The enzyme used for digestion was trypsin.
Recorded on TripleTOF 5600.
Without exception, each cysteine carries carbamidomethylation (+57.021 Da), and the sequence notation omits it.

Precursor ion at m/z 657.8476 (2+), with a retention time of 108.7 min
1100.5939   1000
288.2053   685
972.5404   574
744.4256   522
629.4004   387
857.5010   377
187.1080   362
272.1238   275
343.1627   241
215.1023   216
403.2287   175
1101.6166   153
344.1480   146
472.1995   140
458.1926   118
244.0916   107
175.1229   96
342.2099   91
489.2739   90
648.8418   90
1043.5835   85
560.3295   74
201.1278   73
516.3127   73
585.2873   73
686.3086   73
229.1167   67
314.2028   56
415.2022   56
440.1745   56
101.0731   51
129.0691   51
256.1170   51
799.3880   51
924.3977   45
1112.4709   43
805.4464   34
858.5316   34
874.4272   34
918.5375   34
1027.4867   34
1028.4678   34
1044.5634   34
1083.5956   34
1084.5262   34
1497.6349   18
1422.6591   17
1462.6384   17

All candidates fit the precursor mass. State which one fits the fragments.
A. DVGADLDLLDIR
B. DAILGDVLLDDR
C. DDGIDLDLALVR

A, which is DVGADLDLLDIR. Matches (b and y ions) = 16 for A, 1 for B and 0 for C.

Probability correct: 99%
Fragment annotation:
1100.5939,y10
288.2053,y2
972.5404,y8
744.4256,y6
629.4004,y5
857.5010,y7
187.1080,a2
272.1238,b3
343.1627,b4
215.1023,b2
403.2287,y3
344.1480,internal DLD
458.1926,b5
244.0916,internal GAD
648.8418,p-H2O(2+)
1043.5835,y9
516.3127,y4
686.3086,b7
229.1167,internal DL
440.1745,b5-H2O
799.3880,b8
1027.4867,b10